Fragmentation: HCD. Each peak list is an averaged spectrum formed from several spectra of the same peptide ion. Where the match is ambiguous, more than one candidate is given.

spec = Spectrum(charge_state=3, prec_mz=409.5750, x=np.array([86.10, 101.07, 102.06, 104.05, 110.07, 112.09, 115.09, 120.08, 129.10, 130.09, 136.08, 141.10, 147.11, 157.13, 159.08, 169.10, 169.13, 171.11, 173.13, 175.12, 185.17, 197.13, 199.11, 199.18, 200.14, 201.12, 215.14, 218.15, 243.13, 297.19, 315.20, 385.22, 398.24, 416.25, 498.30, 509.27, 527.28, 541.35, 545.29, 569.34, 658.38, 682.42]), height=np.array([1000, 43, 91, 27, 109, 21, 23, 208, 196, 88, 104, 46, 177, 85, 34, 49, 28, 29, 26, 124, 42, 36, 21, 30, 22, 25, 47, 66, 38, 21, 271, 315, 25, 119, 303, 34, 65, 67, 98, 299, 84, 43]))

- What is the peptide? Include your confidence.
  RLDLALETPAK
Confidence: confident

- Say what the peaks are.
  {"86.10": "imm(L/I)", "102.06": "imm(E)", "112.09": "imm(R-NH3)", "129.10": "y1-H2O", "130.09": "y1-NH3", "141.10": "internal PA-CO", "147.11": "y1", "169.10": "internal PA", "171.11": "internal TP-CO", "199.11": "internal TP", "200.14": "y2-H2O", "201.12": "y2-NH3", "215.14": "internal LE-CO", "218.15": "y2", "243.13": "internal LE", "297.19": "y3-H2O", "315.20": "y3", "385.22": "b3", "398.24": "y4-H2O", "416.25": "y4", "498.30": "b4", "527.28": "y5-H2O", "541.35": "a5", "545.29": "y5", "569.34": "b5", "658.38": "y6", "682.42": "b6"}

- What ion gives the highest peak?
  The annotation at m/z 86.10 is imm(L/I), which stands for the immonium ion of leucine or isoleucine.